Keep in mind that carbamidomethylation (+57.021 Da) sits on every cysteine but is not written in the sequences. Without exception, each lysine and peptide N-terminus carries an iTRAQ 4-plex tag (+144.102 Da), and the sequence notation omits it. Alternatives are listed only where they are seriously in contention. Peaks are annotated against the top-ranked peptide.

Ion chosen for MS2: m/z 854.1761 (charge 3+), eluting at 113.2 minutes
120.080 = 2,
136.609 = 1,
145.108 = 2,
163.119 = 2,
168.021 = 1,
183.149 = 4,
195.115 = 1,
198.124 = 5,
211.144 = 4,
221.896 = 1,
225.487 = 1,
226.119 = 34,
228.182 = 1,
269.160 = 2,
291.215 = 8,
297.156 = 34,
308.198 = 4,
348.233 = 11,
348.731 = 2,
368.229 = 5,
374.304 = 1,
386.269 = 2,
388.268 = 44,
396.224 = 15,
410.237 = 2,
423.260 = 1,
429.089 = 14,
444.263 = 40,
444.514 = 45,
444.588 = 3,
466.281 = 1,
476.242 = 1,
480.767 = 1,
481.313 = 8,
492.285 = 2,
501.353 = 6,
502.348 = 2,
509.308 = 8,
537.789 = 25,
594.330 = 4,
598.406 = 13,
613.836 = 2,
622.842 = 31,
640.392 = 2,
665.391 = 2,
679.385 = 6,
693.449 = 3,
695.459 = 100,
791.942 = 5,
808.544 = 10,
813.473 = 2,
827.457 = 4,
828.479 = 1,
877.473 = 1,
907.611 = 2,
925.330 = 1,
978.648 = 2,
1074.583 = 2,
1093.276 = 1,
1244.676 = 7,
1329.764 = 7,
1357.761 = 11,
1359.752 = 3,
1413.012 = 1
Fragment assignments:
  120.080 immonium F
  145.108 tag ion
  183.149 internal-PL-CO
  195.115 internal-PP
  198.124 internal-PQ-CO
  211.144 internal-PL
  226.119 internal-PQ
  291.215 y1
  297.156 internal-PQA
  308.198 internal-LPP
  348.233 y5 2+
  348.731 y5 2+ isotope
  388.268 y2
  396.224 internal-GIPQ
  410.237 internal-IPQA
  481.313 y8-NH3 2+
  501.353 y3
  502.348 y3 isotope
  509.308 internal-PQAVL
  537.789 b8 2+
  594.330 b9 2+
  598.406 y4
  613.836 b10-H2O 2+
  622.842 b10 2+
  640.392 b4
  679.385 b11 2+
  695.459 y5
  791.942 b13 2+
  808.544 y6
  827.457 b14 2+
  907.611 y7
  978.648 y8
  1244.676 b10
  1329.764 a11
  1357.761 b11
Call: RPLEATFDLGIPQAVLPPLPK (prob. 99%)
PTMs: only the fixed ones
Calculated mass: 2559.5032 Da
Mass error: +1.3 ppm
Intensity explained: 75%
Bonds covered: 13 of 20
Residues whose order the peaks leave open: R1-E4, A5-D8, P12-Q13

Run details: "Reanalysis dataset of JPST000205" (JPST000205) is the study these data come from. The sample material stems from Homo sapiens. Sample conditions: strain: HCT116; material: cells; health: colorectal cancer; itraq mix: metastatic clone (116, 117) vs non-metastatic parent clone (114, 115). For digestion, trypsin was used. Recorded on LTQ Orbitrap Velos.